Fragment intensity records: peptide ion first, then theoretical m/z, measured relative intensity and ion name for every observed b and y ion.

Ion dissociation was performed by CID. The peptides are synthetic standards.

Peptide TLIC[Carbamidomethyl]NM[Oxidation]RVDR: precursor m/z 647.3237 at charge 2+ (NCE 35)
215.139 / 0.06 <b(2)>
290.146 / 0.04 <y(2)>
328.223 / 0.09 <b(3)>
389.214 / 0.09 <y(3)>
453.220 / 0.01 <b(7)²⁺>
483.716 / 0.21 <y(7)²⁺>
488.254 / 0.06 <b(4)>
502.754 / 0.07 <b(8)²⁺>
540.258 / 0.14 <y(8)²⁺>
545.315 / 0.12 <y(4)>
560.268 / 0.15 <b(9)²⁺>
596.800 / 0.13 <y(9)²⁺>
602.297 / 0.37 <b(5)>
692.351 / 0.06 <y(5)>
806.394 / 0.08 <y(6)>
905.433 / 0.07 <b(7)>
966.424 / 0.01 <y(7)>
1004.502 / 0.08 <b(8)>
1119.529 / 1.00 <b(9)>
1192.593 / 0.01 <y(9)>

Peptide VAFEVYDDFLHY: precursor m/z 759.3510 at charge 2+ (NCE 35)
318.181 / 0.04 <b(3)>
319.140 / 0.08 <y(2)>
405.177 / 0.01 <y(6)²⁺>
432.224 / 0.03 <y(3)>
447.224 / 0.28 <b(4)>
486.709 / 0.01 <y(7)²⁺>
536.243 / 0.01 <y(8)²⁺>
546.292 / 0.25 <b(5)>
579.293 / 0.10 <y(4)>
600.764 / 0.01 <y(9)²⁺>
668.814 / 0.22 <b(11)²⁺>
674.298 / 0.54 <y(10)²⁺>
694.320 / 0.12 <y(5)>
709.356 / 0.17 <b(6)>
809.346 / 0.33 <y(6)>
824.383 / 0.07 <b(7)>
939.409 / 0.06 <b(8)>
972.410 / 1.00 <y(7)>
1071.478 / 0.37 <y(8)>
1086.478 / 0.03 <b(9)>
1199.562 / 0.04 <b(10)>
1200.521 / 0.17 <y(9)>
1336.621 / 0.01 <b(11)>
1347.589 / 0.08 <y(10)>
1418.626 / 0.02 <y(11)>

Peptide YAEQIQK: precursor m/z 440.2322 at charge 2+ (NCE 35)
147.113 / 0.07 <y(1)>
235.108 / 0.35 <b(2)>
275.171 / 0.05 <y(2)>
323.182 / 0.01 <y(5)²⁺>
358.701 / 0.01 <y(6)²⁺>
364.150 / 0.07 <b(3)>
388.255 / 0.06 <y(3)>
492.209 / 0.04 <b(4)>
516.314 / 0.15 <y(4)>
605.293 / 0.08 <b(5)>
645.357 / 1.00 <y(5)>
716.394 / 0.23 <y(6)>
733.352 / 0.15 <b(6)>

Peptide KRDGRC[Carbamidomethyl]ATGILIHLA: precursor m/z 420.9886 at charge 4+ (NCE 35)
143.105 / 0.01 <b(2)²⁺>
153.089 / 0.01 <b(4)³⁺>
200.619 / 0.01 <b(3)²⁺>
203.139 / 0.02 <y(2)>
205.122 / 0.01 <b(5)³⁺>
227.145 / 0.04 <y(4)²⁺>
229.130 / 0.01 <b(4)²⁺>
258.466 / 0.01 <b(6)³⁺>
282.145 / 0.01 <b(7)³⁺>
283.687 / 0.51 <y(5)²⁺>
285.203 / 0.02 <b(2)>
315.828 / 0.08 <b(8)³⁺>
334.835 / 0.05 <b(9)³⁺>
340.198 / 0.11 <y(3)>
340.229 / 0.11 <y(6)²⁺>
368.739 / 0.02 <y(7)²⁺>
372.529 / 0.77 <b(10)³⁺>
387.195 / 0.01 <b(6)²⁺>
400.230 / 0.02 <b(3)>
408.901 / 0.02 <y(11)³⁺>
410.224 / 0.46 <b(11)³⁺>
447.919 / 0.01 <b(12)³⁺>
453.282 / 0.53 <y(4)>
457.252 / 0.01 <b(4)>
466.250 / 0.01 <y(13)³⁺>
473.238 / 0.02 <b(8)²⁺>
501.749 / 0.51 <b(9)²⁺>
518.284 / 0.01 <y(14)³⁺>
531.300 / 0.05 <b(14)³⁺>
558.291 / 1.00 <b(10)²⁺>
566.366 / 0.66 <y(5)>
613.353 / 0.01 <b(5)>
614.833 / 0.04 <b(11)²⁺>
641.358 / 0.02 <y(12)²⁺>
671.375 / 0.02 <b(12)²⁺>
679.450 / 0.01 <y(6)>
698.872 / 0.01 <y(13)²⁺>
736.472 / 0.02 <y(7)>
773.384 / 0.01 <b(6)>
837.519 / 0.01 <y(8)>
908.556 / 0.01 <y(9)>
945.468 / 0.01 <b(8)>

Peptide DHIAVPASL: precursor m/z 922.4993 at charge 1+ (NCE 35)
366.177 / 0.13 <b(3)>
387.224 / 0.08 <y(4)>
437.214 / 0.31 <b(4)>
486.292 / 0.03 <y(5)>
536.283 / 1.00 <b(5)>
557.329 / 0.02 <y(6)>
633.336 / 0.01 <b(6)>
670.413 / 0.02 <y(7)>
704.373 / 0.05 <b(7)>
791.405 / 0.32 <b(8)>
807.472 / 0.02 <y(8)>

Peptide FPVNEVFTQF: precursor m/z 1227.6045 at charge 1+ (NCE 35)
344.197 / 0.01 <b(3)>
395.193 / 0.02 <y(3)>
458.240 / 0.07 <b(4)>
542.261 / 0.15 <y(4)>
587.282 / 0.30 <b(5)>
641.329 / 0.25 <y(5)>
686.351 / 0.77 <b(6)>
770.372 / 0.10 <y(6)>
833.419 / 0.37 <b(7)>
884.415 / 0.06 <y(7)>
934.467 / 0.19 <b(8)>
983.483 / 0.02 <y(8)>
1062.526 / 1.00 <b(9)>
1080.536 / 0.08 <y(9)>

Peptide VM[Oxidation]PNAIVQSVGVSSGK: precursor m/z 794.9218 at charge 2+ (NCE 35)
247.111 / 0.03 <b(2)>
291.166 / 0.01 <y(3)>
344.164 / 0.01 <b(3)>
378.198 / 0.05 <y(4)>
458.207 / 0.01 <b(4)>
474.261 / 0.01 <y(10)²⁺>
477.267 / 0.01 <y(5)>
529.244 / 0.02 <b(5)>
534.288 / 0.07 <y(6)>
566.322 / 0.01 <y(12)²⁺>
623.344 / 0.02 <y(13)²⁺>
633.357 / 0.03 <y(7)>
642.328 / 0.06 <b(6)>
671.870 / 1.00 <y(14)²⁺>
720.389 / 0.06 <y(8)>
741.396 / 0.04 <b(7)>
745.388 / 0.02 <y(15)²⁺>
848.447 / 0.06 <y(9)>
869.455 / 0.02 <b(8)>
947.516 / 0.15 <y(10)>
956.487 / 0.01 <b(9)>
1055.555 / 0.02 <b(10)>
1060.600 / 0.07 <y(11)>
1112.577 / 0.01 <b(11)>
1131.637 / 0.02 <y(12)>
1211.645 / 0.04 <b(12)>
1245.680 / 0.01 <y(13)>
1298.677 / 0.01 <b(13)>
1342.733 / 0.42 <y(14)>
1385.709 / 0.01 <b(14)>
1442.731 / 0.01 <b(15)>

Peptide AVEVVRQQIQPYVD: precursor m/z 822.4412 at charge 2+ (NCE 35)
233.113 / 0.01 <y(2)>
300.155 / 0.01 <b(3)>
396.177 / 0.01 <y(3)>
399.224 / 0.01 <b(4)>
493.229 / 0.47 <y(4)>
498.292 / 0.01 <b(5)>
512.301 / 0.01 <b(9)²⁺>
576.330 / 0.03 <b(10)²⁺>
621.288 / 0.15 <y(5)>
623.333 / 0.01 <y(10)²⁺>
624.857 / 0.02 <b(11)²⁺>
654.393 / 0.04 <b(6)>
672.867 / 0.01 <y(11)²⁺>
706.388 / 0.26 <b(12)²⁺>
734.372 / 0.03 <y(6)>
737.388 / 0.01 <y(12)²⁺>
755.922 / 0.88 <b(13)²⁺>
782.452 / 0.03 <b(7)>
786.923 / 0.01 <y(13)²⁺>
862.430 / 0.01 <y(7)>
910.510 / 0.06 <b(8)>
990.489 / 0.02 <y(8)>
1023.595 / 0.31 <b(9)>
1146.590 / 0.03 <y(9)>
1151.653 / 1.00 <b(10)>
1245.659 / 0.01 <y(10)>
1248.706 / 0.01 <b(11)>
1344.727 / 0.01 <y(11)>
1411.769 / 0.01 <b(12)>

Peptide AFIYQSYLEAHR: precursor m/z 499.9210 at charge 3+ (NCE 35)
175.119 / 0.01 <y(1)>
192.111 / 0.03 <y(3)²⁺>
219.113 / 0.38 <b(2)>
256.632 / 0.01 <y(4)²⁺>
312.178 / 0.01 <y(2)>
313.174 / 0.01 <y(5)²⁺>
332.197 / 0.12 <b(3)>
383.215 / 0.03 <y(3)>
394.706 / 0.02 <y(6)²⁺>
438.222 / 0.05 <y(7)²⁺>
502.251 / 0.01 <y(8)²⁺>
512.258 / 0.03 <y(4)>
583.783 / 1.00 <y(9)²⁺>
623.319 / 0.01 <b(5)>
625.342 / 0.02 <y(5)>
662.322 / 0.01 <b(11)²⁺>
710.351 / 0.01 <b(6)>
788.405 / 0.01 <y(6)>
873.414 / 0.01 <b(7)>
875.437 / 0.02 <y(7)>
986.498 / 0.01 <b(8)>
1003.496 / 0.01 <y(8)>
1115.541 / 0.01 <b(9)>
1166.559 / 0.01 <y(9)>